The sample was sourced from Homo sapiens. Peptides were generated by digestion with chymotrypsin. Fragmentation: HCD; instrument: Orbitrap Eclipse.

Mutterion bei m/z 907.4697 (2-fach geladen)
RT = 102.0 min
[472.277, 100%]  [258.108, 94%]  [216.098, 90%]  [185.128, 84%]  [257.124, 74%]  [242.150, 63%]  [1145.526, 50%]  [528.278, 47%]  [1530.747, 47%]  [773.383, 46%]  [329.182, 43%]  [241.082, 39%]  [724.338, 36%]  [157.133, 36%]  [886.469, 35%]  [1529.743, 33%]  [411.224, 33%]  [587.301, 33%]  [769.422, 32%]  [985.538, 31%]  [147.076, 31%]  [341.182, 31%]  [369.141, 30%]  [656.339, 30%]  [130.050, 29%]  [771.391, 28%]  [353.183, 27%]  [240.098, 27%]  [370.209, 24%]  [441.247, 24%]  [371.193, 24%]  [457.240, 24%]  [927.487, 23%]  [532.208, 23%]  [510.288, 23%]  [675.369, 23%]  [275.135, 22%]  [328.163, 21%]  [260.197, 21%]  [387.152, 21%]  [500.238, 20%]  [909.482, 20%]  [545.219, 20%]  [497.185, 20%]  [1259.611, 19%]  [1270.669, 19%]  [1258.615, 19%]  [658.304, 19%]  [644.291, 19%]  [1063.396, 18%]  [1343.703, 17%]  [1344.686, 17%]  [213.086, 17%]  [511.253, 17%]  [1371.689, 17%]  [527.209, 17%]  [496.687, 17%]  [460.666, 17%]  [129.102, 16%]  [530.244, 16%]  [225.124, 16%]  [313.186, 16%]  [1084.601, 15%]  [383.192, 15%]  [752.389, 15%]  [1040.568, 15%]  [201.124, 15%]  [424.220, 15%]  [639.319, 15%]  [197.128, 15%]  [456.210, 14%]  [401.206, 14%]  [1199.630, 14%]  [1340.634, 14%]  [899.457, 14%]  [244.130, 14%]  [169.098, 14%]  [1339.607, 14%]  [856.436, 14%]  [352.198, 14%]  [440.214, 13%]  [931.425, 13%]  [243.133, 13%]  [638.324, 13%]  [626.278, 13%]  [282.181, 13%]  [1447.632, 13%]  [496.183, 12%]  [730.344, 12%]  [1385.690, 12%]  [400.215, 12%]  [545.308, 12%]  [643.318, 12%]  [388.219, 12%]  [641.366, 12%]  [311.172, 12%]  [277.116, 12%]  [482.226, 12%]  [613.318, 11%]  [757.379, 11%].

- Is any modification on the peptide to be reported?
  No modifications to list.

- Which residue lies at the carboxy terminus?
  Q, that is, glutamine.

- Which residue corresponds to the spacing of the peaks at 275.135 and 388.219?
  The spacing comes out at 113.084. That corresponds to leucine or isoleucine (L/I), residue mass 113.084.

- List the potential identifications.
  SQIQAQISALEEQLQQ (99%)

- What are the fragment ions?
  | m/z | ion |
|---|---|
| 130.05 | y1-NH3 |
| 147.08 | y1 |
| 216.10 | b2 |
| 257.12 | y2-H2O |
| 258.11 | y2-NH3 |
| 275.14 | y2 |
| 311.17 | b3-H2O |
| 313.19 | internal IQA |
| 328.16 | internal QAQ |
| 329.18 | b3 |
| 369.14 | internal EEQ-H2O |
| 370.21 | y3-H2O |
| 371.19 | y3-NH3 |
| 387.15 | internal EEQ |
| 388.22 | y3 |
| 400.22 | internal AQIS |
| 440.21 | b4-NH3 |
| 441.25 | internal QIQA |
| 457.24 | b4 |
| 500.24 | internal LEEQ |
| 511.25 | b5-NH3 |
| 528.28 | b5 |
| 638.32 | b6-H2O |
| 656.34 | b6 |
| 752.39 | b7-NH3 |
| 769.42 | b7 |
| 909.48 | b9-H2O |
| 927.49 | b9 |
| 1040.57 | b10 |

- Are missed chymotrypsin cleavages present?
  The enzyme failed to cut after L10 and L14, giving a count of 2.

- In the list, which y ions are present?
  y1, y2 and y3.